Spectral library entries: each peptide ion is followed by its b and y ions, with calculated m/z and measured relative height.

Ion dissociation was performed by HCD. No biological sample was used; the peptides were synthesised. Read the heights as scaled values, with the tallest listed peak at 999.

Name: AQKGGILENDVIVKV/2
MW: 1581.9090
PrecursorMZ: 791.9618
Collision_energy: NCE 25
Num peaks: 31
200.1030 380 b2+
246.1812 849 y2+
328.1979 130 b3+
345.2496 350 y3+
385.2194 110 b4+
442.2408 80 b5+
458.3337 150 y4+
513.7643 40 b10++
555.3250 280 b6+
557.4021 140 y5+
563.2986 130 b11++
619.8406 150 b12++
668.4090 150 b7+
669.3748 100 b13++
672.4291 20 y6+
692.4139 999 y13++
733.4223 230 b14++
756.4432 80 y14++
786.4720 120 y7+
797.4516 90 b8+
911.4945 50 b9+
915.5146 180 y8+
1026.5215 120 b10+
1028.5986 330 y9+
1125.5898 180 b11+
1141.6827 60 y10+
1198.7042 110 y11+
1238.6740 360 b12+
1255.7256 509 y12+
1337.7423 490 b13+
1383.8206 150 y13+

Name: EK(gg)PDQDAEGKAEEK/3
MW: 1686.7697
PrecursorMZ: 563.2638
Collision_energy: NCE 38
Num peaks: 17
147.1128 270 y1+
276.1554 240 y2+
331.1794 110 y6++
372.1878 240 b2+
405.1980 120 y3+
431.2193 110 y8++
476.2351 350 y4+
552.7620 80 y10++
604.3301 80 y5+
610.2755 150 y11++
658.8019 999 y12++
661.3515 509 y6+
790.3941 250 y7+
861.4312 270 y8+
976.4582 280 y9+
1104.5167 100 y10+
1219.5437 160 y11+

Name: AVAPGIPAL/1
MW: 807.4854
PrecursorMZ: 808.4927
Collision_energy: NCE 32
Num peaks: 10
171.1128 70 b2+
203.1390 50 y2+
242.1499 80 b3+
300.1918 999 y3+
339.2027 340 b4+
396.2242 190 b5+
413.2758 30 y4+
509.3082 170 b6+
567.3501 240 y6+
638.3872 40 y7+

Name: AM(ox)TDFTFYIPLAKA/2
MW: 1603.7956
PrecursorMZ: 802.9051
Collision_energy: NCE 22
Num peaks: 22
218.1499 100 y2+
219.0798 210 b2+
289.1870 60 y3+
320.1275 70 b3+
402.2711 20 y4+
435.1544 110 b4+
499.3239 999 y5+
582.2228 100 b5+
612.4079 130 y6+
683.2705 70 b6+
758.3812 20 b13++
767.3865 30 y13++
775.4713 140 y7+
830.3389 60 b7+
922.5397 160 y8+
993.4022 90 b8+
1023.5873 200 y9+
1106.4863 260 b9+
1170.6558 110 y10+
1285.6827 80 y11+
1316.6232 20 b11+
1386.7303 200 y12+

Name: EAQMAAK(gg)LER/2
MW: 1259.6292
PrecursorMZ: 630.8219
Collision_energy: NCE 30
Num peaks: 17
175.1190 180 y1+
201.0870 40 b2+
304.1616 120 y2+
329.1456 310 b3+
365.7140 40 y5++
401.2325 40 y6++
417.2456 260 y3+
460.1860 30 b4+
466.7527 40 y7++
530.7820 40 y8++
531.2231 50 b5+
659.3835 350 y4+
730.4206 699 y5+
801.4577 999 y6+
932.4982 779 y7+
957.4822 30 b8+
1060.5568 120 y8+

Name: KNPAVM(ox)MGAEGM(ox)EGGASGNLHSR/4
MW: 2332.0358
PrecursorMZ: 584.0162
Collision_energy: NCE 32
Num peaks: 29
175.1190 957 y1+
200.1086 83 y3++
243.1452 291 b2+
262.1510 749 y2+
329.1731 500 b6++
342.1828 125 y6++
385.6988 416 y7++
399.2099 832 y3+
411.2350 250 b4+
421.2174 208 y8++
423.2040 125 b8++
449.7281 250 y9++
478.2389 582 y10++
510.3035 999 b5+
512.2939 333 y4+
523.2439 83 b10++
542.7601 291 y11++
616.2778 83 y12++
626.3369 250 y5+
644.7886 166 y13++
657.3389 500 b6+
683.3583 707 y6+
770.3904 999 y7+
788.3793 125 b7+
841.4275 333 y8+
845.4008 166 b8+
898.4490 375 y9+
955.4704 582 y10+
1084.5131 291 y11+

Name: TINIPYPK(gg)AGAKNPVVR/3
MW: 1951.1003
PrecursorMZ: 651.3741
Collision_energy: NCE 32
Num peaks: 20
175.1190 40 y1+
215.1390 180 b2+
329.1819 280 b3+
442.2660 20 b4+
470.3085 40 y4+
577.3436 30 y10++
584.3515 30 y5+
625.8701 999 y11++
707.4017 110 y12++
712.4464 10 y6+
755.9281 480 y13++
783.4835 20 y7+
812.4701 30 y14++
840.5050 100 y8+
869.4916 50 y15++
911.5421 150 y9+
1153.6801 30 y10+
1250.7328 110 y11+
1413.7961 10 y12+
1510.8489 20 y13+